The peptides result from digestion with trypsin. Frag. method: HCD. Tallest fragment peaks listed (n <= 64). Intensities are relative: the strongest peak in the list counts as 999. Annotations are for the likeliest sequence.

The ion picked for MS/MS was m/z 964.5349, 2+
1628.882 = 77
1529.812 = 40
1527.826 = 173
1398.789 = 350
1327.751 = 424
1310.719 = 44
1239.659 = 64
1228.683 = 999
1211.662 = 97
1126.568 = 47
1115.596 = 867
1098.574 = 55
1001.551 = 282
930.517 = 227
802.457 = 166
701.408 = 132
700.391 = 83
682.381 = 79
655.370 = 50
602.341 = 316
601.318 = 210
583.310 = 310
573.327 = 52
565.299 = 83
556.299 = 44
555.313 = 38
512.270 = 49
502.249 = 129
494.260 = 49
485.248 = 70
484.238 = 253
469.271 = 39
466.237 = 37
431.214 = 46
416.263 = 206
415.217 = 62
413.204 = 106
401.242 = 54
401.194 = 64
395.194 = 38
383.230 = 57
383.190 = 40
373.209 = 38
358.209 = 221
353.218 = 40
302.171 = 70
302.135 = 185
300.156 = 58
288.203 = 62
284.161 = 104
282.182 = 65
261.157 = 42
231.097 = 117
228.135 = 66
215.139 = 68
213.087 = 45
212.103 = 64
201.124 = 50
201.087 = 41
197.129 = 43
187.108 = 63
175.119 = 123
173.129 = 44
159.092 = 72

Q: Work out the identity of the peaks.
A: y1+ +R (175.119); y2+ +L (288.203); y4+ +GA (416.263); y5+ +W (602.341); y6+ +V (701.408); y7+ +T (802.457); y8+ +Q (930.517); y9+ +A (1001.551); y10+ +N (1115.596); y11+ +I (1228.683); y12+ +V (1327.751); y13+ +A (1398.789); y14+ +E (1527.826); y15+ +T (1628.882); b2+ +VS (187.108); b4+ +LT (401.242); b6+ +EA (601.318); b7+ +V (700.391); y10-NH3+ (1098.574); y11-NH3+ (1211.662); y12-NH3+ (1310.719); y12-H2O++ (655.370); b3-H2O+ (282.182); b4-H2O+ (383.230); b5-H2O+ (512.270); b6-H2O+ (583.310); b7-H2O+ (682.381); a6+ (573.327); int. SL-CO (173.129); int. LT-H2O (197.129); int. EA (201.087); int. SL (201.124); int. TE-H2O (213.087); int. LT (215.139); int. IN (228.135); int. TE (231.097); int. SLT-H2O (284.161); int. EAV (300.156); int. TEA (302.135); int. SLT (302.171); int. LTEA (415.217); int. SLTE (431.214); Imm-W (159.092)

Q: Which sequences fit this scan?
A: VSLTEAVINAQTVWGALR, confident

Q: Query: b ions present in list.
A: b2, b4, b6 and b7.

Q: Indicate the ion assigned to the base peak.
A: m/z 1228.683 is labelled y11+, which refers to the last 11 residues (INAQTVWGALR), charge 1+.

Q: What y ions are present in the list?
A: y1, y2, y4, y5, y6, y7, y8, y9, y10, y11, y12, y13, y14 and y15.

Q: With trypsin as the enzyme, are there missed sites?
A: No missed sites.